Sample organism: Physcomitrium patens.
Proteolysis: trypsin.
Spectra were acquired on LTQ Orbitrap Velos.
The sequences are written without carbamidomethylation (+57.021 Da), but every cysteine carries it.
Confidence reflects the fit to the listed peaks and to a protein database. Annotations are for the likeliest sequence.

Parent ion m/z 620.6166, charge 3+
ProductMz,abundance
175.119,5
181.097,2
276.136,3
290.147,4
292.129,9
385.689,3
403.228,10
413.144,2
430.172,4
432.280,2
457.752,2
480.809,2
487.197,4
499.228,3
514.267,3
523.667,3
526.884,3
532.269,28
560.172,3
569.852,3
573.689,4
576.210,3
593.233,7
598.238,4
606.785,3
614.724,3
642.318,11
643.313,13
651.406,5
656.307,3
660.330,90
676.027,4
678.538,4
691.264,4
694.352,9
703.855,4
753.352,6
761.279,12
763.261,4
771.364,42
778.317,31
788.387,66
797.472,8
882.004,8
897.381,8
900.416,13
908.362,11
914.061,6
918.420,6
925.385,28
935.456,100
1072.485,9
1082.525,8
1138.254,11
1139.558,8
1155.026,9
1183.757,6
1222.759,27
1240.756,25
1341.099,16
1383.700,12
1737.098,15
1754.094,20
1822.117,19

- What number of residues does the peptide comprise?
  14 residues.

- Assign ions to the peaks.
  935.456 y7
660.330 y5
788.387 y6
771.364 y6-NH3
778.317 b6
532.269 y4
925.385 b7
643.313 y5-NH3
761.279 b6-NH3
908.362 b7-NH3
642.318 y5-H2O
403.228 y3
292.129 b2
1139.558 y9
1082.525 y8
593.233 b4
918.420 y7-NH3
175.119 y1
430.172 int(QWD)
290.147 y2
385.689 y6-H2O^2
576.210 b4-NH3
514.267 y4-H2O
276.136 int(FQ)

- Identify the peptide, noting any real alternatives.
  1. YQWDQGFFQQEIDR (0.99)

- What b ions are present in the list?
  b2, b4, b6 and b7.